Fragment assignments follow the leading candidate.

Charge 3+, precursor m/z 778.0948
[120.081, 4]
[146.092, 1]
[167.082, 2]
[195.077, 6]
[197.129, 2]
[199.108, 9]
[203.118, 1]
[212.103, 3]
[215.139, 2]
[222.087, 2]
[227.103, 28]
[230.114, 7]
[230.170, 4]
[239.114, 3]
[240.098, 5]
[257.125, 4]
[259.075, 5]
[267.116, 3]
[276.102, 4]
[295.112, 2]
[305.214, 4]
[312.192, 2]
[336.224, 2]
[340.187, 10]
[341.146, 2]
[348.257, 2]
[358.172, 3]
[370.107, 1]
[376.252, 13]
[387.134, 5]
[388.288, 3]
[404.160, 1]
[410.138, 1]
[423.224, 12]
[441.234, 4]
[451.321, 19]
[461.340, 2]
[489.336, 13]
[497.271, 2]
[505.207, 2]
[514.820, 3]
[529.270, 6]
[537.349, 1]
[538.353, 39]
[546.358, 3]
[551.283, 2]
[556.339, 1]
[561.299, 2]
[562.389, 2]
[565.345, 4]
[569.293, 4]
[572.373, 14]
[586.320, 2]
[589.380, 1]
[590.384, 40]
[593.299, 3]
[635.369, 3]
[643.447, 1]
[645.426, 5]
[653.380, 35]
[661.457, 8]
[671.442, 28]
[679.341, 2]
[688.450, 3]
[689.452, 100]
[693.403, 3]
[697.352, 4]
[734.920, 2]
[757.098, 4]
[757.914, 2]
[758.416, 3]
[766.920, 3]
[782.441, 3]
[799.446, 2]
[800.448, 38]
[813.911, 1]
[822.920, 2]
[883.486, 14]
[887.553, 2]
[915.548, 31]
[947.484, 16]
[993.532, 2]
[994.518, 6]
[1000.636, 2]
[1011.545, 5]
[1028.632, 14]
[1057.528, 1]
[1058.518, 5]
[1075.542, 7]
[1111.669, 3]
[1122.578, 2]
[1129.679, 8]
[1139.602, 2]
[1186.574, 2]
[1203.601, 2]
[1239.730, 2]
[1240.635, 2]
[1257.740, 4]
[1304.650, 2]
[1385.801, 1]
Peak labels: imm. F = 120.081, internal-VP = 197.129, internal-PE-CO = 199.108, internal-TQ-H2O = 212.103, internal-LT = 215.139, internal-PE = 227.103, internal-TQ = 230.114, internal-QQ = 257.125, internal-M[Oxidation]F-CO = 267.116, internal-QM[Oxidation] = 276.102, internal-M[Oxidation]F = 295.112, cleaved tag = 305.214, internal-PEL = 340.187, a_1 = 348.257, internal-TQQ = 358.172, b_1 = 376.252, internal-QQM[Oxidation] = 404.160, internal-M[Oxidation]FD = 410.138, internal-PELT = 441.234, y_1 = 451.321, a_2 = 461.340, b_2 = 489.336, internal-TQQM[Oxidation] = 505.207, y_6-H2O^2 = 529.270, y_2 = 538.353, a_3 = 562.389, internal-PELTQ = 569.293, b_3-H2O = 572.373, b_3 = 590.384, y_7-H2O^2 = 593.299, y_3-H2O = 635.369, y_3 = 653.380, a_4 = 661.457, b_4-H2O = 671.442, b_4 = 689.452, internal-PELTQQ = 697.352, y_4-H2O = 782.441, y_4 = 800.448, y_11-NH3^2 = 813.911, y_5-CH4SO = 883.486, a_6 = 887.553, b_6 = 915.548, y_5 = 947.484, a_7 = 1000.636, y_6-CH4SO = 1011.545, b_7 = 1028.632, y_6-H2O = 1057.528, y_6-NH3 = 1058.518, y_6 = 1075.542, b_8-H2O = 1111.669, b_8 = 1129.679, y_7-CH4SO = 1139.602, y_7-NH3 = 1186.574, y_7 = 1203.601, b_9-H2O = 1239.730, b_9 = 1257.740, y_8 = 1304.650, b_10 = 1385.801
Assignment: [TMTpro]-ALTVPELTQQM[Oxidation]FDSK[TMTpro]
Conf.: 99%
Modified residues: a TMTpro tag on the N-terminus, oxidation on M11 and a TMTpro tag on K15; Formula: C91[13C]14H172N20[15N]4O32S; Calculated mass: 2331.2641 Da; Precursor error: -0.7 ppm; Precursor neutral mass: 2331.263 Da; Order not fixed by the main ion series: P5-E6

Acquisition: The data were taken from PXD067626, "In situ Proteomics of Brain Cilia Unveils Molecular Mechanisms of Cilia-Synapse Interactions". The specimen is from Mus musculus. The sample: extract: streptavidin-enriched biotinylated proteins; fraction: fraction 7. Proteins were proteolysed with trypsin. How were the ions fragmented? By HCD.